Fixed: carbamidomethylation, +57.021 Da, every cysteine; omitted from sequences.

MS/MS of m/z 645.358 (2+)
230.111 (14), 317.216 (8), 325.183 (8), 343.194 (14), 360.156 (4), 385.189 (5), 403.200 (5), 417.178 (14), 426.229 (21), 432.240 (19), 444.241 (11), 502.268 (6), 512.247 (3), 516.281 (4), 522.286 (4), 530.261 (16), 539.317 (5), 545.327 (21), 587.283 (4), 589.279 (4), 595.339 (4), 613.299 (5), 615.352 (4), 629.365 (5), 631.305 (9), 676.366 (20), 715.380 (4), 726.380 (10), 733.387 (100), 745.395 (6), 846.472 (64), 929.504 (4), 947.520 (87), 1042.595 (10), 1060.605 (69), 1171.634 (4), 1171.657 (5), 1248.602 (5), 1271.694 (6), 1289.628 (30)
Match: TQLTIGMLDLGK (99%)
Formula: C56H100N14O18S; Share of listed intensity explained: 81%; Backbone bonds with an ion: 8 of 11; From protein: Collagen alpha-5(VI) chain (Col6a5, A6H584); Residues: 1393-1404; Taxon: Mus musculus; Precursor neutral mass: 1288.701 Da
Assignments: 230.11 = b2, 317.22 = y3, 325.18 = b3-H2O, 343.19 = b3, 360.16 = MLD internal, 403.20 = TIGM internal, 417.18 = GMLD internal, 426.23 = b4-H2O, 432.24 = y4, 444.24 = b4, 522.29 = y10-NH3++, 539.32 = b5-H2O, 545.33 = y5, 676.37 = y6, 715.38 = y7-H2O, 733.39 = y7, 745.40 = b7, 846.47 = y8, 929.50 = y9-H2O, 947.52 = y9, 1042.60 = y10-H2O, 1060.61 = y10, 1171.63 = y11-NH3

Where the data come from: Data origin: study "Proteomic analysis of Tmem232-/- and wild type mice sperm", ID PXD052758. Sampled organism(s): Mus musculus. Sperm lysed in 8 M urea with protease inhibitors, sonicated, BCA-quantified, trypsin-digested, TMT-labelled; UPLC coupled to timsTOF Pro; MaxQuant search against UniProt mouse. Recorded for this sample: material: sperm from caudal epididymis; time: 8 weeks old; multiplexed genotypes: Tmem232 knockout and wild type. For digestion, trypsin was used. Analysis was carried out on timsTOF Pro. Fragment m/z values are singly charged equivalents where a charge could be assigned, and as recorded otherwise.